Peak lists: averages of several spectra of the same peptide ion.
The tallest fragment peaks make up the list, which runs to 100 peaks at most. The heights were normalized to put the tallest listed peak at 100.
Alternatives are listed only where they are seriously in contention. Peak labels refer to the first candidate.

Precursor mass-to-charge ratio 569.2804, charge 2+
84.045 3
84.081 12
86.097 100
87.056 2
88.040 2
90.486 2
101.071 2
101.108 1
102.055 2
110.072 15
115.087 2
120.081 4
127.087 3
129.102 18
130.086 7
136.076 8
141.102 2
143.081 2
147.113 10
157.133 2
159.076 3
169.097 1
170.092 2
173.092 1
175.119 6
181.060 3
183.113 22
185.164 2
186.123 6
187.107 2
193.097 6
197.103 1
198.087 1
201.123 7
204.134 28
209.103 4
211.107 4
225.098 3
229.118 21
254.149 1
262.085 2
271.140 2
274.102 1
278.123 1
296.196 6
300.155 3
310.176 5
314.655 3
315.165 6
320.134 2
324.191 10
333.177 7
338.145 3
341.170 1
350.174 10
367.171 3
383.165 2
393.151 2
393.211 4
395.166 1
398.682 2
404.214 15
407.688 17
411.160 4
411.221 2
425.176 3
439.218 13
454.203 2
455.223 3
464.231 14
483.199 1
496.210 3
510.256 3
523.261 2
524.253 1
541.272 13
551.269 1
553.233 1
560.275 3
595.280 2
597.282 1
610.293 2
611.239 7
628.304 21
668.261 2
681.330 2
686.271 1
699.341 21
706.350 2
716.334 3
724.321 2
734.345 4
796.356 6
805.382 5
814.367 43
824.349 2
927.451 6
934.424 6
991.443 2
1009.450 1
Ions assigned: 147.11 (y1 +K), 204.13 (y2 +G), 333.18 (y3 +E), 404.21 (y4 +A), 541.27 (y5 +H), 271.14 (y5++), 628.30 (y6 +S), 314.66 (y6++), 699.34 (y7 +A), 350.17 (y7++), 814.37 (y8 +D), 407.69 (y8++), 927.45 (y9 +I), 464.23 (y9++), 211.11 (b2 +Q(pyro)V), 324.19 (b3 +I), 439.22 (b4 +D), 510.26 (b5 +A), 597.28 (b6 +S), 734.35 (b7 +H), 805.38 (b8 +A), 934.42 (b9 +E), 991.44 (b10 +G), 129.10 (y1-H2O), 130.09 (y1-NH3), 186.12 (y2-H2O), 187.11 (y2-NH3), 315.17 (y3-H2O), 523.26 (y5-H2O), 610.29 (y6-H2O), 681.33 (y7-H2O), 341.17 (y7-H2O++), 796.36 (y8-H2O), 398.68 (y8-H2O++), 455.22 (y9-H2O++), 193.10 (b2-H2O), 716.33 (b7-H2O), 84.05 (a1), 183.11 (a2), 296.20 (a3), 411.22 (a4), 706.35 (a7), 560.28 (precursor-H2O++), 159.08 (int(AS)), 197.10 (int(SH-CO)), 201.12 (int(ID-CO)), 209.10 (int(HA)), 225.10 (int(SH)), 229.12 (int(ID)), 274.10 (int(DAS)), 300.16 (int(IDA)), 320.13 (int(HAE-H2O)), 338.15 (int(HAE)), 367.17 (int(ASHA)), 395.17 (int(HAEG)), 411.16 (int(DASH)), 425.18 (int(SHAE)), 84.08 (immonium K-NH3), 86.10 (immonium L/I), 88.04 (immonium D), 101.11 (immonium K), 102.06 (immonium E), 110.07 (immonium H)
Peptide: Q(pyro)VIDASHAEGK (confident, 99%)
PTMs: cyclisation to pyroglutamate on Q1; Elemental formula: C48H76N14O18; Share of listed intensity explained: 86%; Bond coverage: 9 of 10; Protein: Phosphoenolpyruvate-protein phosphotransferase (ptsI, P08839); Location: 487-497; Species: Escherichia coli

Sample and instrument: The sample was obtained from Escherichia coli. The experiment used HCD for fragmentation.